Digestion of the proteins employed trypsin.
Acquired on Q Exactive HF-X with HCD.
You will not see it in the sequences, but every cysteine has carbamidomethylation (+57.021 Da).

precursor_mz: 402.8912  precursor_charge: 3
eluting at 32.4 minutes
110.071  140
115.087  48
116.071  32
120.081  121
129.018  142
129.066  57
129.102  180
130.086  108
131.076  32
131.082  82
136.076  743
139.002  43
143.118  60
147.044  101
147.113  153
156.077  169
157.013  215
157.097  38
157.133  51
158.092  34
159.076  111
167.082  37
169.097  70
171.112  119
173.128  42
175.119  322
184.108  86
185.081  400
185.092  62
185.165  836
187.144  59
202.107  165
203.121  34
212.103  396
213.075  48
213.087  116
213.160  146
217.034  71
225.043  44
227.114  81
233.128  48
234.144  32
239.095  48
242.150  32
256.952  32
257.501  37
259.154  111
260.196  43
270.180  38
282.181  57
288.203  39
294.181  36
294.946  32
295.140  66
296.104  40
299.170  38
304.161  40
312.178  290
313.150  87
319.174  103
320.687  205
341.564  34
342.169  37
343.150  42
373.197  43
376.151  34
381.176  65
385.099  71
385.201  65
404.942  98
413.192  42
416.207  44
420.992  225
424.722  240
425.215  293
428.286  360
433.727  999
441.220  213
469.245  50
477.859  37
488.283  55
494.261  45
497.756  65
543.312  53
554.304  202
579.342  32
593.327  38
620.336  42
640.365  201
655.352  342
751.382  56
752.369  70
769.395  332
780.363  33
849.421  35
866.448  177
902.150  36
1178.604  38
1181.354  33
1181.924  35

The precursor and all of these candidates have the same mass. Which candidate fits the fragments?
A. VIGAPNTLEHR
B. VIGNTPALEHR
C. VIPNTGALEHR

Answer: A

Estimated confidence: 99%
Labelled peaks: y7 2+ (433.727) | a2 (185.165) | internal PN (212.103) | y5 (655.352) | y6 (769.395) | y1 (175.119) | y7-NH3 2+ (425.215) | y2 (312.178) | y7-H2O 2+ (424.722) | y3 (441.220) | y4 (554.304) | y7 (866.448) | b2 (213.160) | immonium H (110.071) | internal IG (171.112) | y5-H2O 2+ (319.174) | internal PNT (313.150) | internal PN-CO (184.108) | internal AP (169.097) | y6-NH3 (752.369) | internal PNT-H2O (295.140) | y9 2+ (497.756) | y6 2+ (385.201) | internal IG-CO (143.118) | internal GA (129.066) | y6-H2O (751.382) | y8 2+ (469.245) | b3 (270.180) | y7-NH3 (849.421) | y1-NH3 (158.092) | internal IGA (242.150)
Further peaks fit a co-eluting peptide: YPDPAIK, charge 2, m/z 402.22; its peaks: y1 (147.113) | y2 (260.196) | b3 (376.151) | y4 (428.286) | y5 (543.312) | y6 (640.365)